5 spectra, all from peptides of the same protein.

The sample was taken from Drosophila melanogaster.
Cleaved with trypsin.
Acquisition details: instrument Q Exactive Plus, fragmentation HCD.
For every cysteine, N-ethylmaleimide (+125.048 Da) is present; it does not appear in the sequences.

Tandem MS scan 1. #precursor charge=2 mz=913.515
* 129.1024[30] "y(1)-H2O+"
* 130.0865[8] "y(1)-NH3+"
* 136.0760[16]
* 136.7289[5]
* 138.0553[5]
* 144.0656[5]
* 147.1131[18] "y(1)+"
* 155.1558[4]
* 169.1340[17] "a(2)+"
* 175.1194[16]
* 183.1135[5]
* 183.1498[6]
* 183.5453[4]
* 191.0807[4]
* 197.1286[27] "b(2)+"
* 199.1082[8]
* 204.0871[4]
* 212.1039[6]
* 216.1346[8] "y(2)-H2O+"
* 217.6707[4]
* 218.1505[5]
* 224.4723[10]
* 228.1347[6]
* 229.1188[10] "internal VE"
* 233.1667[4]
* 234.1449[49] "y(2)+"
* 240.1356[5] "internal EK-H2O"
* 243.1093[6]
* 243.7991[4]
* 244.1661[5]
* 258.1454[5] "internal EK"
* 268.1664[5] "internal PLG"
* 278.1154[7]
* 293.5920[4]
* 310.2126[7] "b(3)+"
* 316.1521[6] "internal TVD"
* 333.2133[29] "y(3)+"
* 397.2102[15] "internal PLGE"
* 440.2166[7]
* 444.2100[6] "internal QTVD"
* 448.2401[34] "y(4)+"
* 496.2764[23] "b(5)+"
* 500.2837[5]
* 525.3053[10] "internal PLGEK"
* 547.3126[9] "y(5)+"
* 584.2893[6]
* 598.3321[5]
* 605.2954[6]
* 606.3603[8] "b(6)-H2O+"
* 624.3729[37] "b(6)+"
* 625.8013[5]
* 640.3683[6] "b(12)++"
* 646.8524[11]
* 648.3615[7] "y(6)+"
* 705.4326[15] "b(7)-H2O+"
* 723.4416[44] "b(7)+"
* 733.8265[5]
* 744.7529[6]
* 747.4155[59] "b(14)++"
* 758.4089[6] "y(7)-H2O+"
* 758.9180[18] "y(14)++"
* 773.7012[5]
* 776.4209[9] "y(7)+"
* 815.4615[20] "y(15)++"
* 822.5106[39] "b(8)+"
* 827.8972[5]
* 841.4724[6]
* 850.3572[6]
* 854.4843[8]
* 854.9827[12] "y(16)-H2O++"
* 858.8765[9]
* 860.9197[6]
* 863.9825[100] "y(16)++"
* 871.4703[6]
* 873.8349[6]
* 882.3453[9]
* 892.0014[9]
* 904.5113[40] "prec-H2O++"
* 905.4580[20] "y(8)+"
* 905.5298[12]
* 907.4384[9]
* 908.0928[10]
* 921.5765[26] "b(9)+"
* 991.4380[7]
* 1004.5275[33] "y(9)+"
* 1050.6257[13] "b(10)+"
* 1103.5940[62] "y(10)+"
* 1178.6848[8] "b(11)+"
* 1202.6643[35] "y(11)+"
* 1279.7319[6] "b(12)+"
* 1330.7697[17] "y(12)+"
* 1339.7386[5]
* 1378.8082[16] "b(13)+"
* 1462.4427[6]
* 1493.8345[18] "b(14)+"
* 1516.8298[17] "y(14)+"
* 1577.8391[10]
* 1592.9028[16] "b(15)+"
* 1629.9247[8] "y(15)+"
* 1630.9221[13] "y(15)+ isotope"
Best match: VPLGEKVVVEQTVDVSK (99%)

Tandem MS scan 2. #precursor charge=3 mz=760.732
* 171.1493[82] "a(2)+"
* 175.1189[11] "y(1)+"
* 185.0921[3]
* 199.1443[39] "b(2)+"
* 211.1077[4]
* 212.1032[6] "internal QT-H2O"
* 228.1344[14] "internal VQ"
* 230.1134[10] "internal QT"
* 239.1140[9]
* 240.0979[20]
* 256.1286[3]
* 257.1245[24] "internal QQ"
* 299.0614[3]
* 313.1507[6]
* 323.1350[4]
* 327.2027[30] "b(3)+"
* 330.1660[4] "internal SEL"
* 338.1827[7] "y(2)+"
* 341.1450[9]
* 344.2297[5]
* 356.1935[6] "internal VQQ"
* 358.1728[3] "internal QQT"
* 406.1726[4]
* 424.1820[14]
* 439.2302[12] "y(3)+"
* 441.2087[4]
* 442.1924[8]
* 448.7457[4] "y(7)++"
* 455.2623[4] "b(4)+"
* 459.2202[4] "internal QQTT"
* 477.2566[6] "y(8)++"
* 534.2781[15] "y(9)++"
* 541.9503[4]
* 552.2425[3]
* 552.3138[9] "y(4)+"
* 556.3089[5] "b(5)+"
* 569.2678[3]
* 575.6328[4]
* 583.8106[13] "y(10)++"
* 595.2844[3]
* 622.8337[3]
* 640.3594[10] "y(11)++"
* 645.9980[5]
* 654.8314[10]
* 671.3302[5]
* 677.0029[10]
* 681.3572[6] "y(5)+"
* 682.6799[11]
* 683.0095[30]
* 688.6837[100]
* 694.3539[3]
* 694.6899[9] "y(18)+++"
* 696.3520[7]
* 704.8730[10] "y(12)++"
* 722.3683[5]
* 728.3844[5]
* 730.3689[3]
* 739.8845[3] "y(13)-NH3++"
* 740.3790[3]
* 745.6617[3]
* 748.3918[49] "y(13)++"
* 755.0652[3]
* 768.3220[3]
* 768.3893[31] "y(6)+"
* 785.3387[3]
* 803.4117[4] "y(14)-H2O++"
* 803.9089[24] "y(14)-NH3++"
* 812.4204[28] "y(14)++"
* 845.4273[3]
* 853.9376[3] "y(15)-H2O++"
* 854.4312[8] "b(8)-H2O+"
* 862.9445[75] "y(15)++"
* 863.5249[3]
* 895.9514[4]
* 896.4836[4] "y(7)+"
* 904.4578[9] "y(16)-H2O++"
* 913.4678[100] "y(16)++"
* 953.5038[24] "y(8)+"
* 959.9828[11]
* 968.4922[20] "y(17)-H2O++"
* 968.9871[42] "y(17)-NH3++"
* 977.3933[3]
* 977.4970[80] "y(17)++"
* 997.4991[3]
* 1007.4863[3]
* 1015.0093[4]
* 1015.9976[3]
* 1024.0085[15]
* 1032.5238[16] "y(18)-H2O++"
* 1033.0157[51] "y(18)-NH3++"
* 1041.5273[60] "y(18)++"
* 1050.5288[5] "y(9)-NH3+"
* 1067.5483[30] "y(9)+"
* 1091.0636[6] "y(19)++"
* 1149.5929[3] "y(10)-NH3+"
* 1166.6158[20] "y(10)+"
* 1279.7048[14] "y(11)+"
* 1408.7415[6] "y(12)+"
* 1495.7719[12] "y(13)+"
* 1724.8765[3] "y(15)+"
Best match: VVQQTTQSELVNGKSEITYR (99%)

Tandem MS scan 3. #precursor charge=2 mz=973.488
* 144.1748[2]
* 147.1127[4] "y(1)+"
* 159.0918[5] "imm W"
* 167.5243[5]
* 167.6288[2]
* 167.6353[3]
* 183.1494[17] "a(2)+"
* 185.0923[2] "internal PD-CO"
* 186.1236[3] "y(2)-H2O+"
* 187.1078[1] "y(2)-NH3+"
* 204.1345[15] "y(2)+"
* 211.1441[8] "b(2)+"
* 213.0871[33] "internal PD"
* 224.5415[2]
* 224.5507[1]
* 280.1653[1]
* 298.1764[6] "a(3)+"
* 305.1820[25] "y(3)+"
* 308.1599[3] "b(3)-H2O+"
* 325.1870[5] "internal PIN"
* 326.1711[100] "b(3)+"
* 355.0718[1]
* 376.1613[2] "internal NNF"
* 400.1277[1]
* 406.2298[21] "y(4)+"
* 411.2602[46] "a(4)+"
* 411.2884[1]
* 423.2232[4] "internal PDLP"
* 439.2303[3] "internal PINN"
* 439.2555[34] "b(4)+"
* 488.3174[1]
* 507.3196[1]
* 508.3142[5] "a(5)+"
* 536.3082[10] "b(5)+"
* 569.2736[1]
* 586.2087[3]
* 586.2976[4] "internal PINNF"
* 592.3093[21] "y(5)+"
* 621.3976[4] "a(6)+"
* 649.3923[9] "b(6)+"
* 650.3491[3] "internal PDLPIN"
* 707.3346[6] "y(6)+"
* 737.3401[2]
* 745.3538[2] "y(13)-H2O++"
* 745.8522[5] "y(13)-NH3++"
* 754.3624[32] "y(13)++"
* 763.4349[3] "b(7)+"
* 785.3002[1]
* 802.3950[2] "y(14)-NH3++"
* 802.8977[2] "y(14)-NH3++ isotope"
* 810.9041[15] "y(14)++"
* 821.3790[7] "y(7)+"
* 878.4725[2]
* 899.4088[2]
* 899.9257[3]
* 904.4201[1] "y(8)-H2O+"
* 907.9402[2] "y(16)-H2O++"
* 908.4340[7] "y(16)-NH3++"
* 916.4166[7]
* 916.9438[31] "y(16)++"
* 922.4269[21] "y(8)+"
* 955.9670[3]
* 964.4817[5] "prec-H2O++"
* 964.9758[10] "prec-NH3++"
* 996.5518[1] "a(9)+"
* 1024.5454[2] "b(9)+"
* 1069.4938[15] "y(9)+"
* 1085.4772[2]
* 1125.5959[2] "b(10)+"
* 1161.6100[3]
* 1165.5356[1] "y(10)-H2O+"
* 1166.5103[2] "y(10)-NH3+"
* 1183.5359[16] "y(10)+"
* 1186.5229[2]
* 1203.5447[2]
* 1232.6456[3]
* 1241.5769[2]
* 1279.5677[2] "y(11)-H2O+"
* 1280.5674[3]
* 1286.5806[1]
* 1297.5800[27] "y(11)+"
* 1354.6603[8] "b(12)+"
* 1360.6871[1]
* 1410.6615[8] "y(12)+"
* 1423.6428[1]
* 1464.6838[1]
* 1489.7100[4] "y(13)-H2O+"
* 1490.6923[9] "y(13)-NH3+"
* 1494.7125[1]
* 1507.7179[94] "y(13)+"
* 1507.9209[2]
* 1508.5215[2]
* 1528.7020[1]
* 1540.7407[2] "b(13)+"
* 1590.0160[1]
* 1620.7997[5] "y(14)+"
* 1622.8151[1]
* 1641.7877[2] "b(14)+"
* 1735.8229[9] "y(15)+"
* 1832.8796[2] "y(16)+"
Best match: IPDLPINNFTNDWTTGK (99%)

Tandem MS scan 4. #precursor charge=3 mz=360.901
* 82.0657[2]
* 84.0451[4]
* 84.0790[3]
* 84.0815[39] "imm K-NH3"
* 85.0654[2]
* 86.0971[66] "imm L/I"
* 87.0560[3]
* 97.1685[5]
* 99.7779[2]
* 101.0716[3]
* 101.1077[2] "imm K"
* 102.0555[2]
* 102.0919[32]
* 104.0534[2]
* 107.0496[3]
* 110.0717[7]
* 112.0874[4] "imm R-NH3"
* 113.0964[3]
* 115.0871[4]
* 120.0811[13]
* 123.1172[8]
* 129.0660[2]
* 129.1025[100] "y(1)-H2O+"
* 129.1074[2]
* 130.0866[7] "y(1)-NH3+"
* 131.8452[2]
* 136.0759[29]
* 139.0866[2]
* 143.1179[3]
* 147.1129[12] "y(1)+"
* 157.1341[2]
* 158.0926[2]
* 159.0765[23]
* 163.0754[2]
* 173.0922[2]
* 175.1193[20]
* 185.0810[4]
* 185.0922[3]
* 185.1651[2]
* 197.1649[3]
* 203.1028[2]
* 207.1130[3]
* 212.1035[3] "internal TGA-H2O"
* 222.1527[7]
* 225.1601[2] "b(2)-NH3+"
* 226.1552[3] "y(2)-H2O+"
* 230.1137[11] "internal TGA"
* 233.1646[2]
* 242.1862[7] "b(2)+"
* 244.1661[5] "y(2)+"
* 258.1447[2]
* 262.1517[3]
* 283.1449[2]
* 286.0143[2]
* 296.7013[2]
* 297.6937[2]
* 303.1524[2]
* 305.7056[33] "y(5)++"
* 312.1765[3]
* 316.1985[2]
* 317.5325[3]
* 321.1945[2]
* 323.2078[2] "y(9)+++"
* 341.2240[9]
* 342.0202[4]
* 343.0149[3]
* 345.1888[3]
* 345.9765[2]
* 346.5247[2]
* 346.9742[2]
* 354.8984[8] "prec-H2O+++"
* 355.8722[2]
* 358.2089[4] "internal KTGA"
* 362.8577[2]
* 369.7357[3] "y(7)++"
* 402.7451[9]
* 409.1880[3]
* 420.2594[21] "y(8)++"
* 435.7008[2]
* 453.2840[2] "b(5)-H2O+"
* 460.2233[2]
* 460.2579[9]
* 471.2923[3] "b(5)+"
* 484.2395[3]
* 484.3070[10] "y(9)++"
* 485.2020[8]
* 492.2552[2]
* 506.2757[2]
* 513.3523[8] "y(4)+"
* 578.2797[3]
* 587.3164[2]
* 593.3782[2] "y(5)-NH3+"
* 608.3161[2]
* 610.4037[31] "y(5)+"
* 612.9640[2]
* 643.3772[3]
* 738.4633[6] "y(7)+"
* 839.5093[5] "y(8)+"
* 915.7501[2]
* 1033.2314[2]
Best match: LKTGAPLRPK (99%)

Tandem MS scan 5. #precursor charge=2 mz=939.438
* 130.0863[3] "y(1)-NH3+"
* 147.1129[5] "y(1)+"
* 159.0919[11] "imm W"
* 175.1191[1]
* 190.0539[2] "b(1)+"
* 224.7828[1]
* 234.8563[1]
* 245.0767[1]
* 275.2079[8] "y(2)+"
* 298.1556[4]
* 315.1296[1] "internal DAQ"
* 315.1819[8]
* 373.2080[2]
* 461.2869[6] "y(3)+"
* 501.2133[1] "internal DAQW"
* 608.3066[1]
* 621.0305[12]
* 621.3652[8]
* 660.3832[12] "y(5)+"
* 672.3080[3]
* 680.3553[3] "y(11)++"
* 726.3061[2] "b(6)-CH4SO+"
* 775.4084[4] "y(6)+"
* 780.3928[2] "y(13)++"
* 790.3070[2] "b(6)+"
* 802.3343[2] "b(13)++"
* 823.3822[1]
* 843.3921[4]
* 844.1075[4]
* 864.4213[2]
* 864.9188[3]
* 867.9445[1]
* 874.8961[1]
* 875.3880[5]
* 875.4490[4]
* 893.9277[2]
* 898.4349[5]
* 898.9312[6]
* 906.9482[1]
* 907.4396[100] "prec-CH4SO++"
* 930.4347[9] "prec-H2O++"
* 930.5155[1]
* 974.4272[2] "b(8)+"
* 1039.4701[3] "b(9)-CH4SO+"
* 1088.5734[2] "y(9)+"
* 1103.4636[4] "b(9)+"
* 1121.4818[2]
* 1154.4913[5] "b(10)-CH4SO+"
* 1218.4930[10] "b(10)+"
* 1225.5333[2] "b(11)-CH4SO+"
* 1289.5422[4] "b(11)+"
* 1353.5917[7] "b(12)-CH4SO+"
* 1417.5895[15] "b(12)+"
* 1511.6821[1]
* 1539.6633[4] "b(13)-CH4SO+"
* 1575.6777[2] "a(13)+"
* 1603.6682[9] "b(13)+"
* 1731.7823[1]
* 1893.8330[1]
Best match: [Acetyl]-M[Oxidation]EAERDLAEDAQWKK (99%)

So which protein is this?
Filamin-A (cher, Q9VEN1).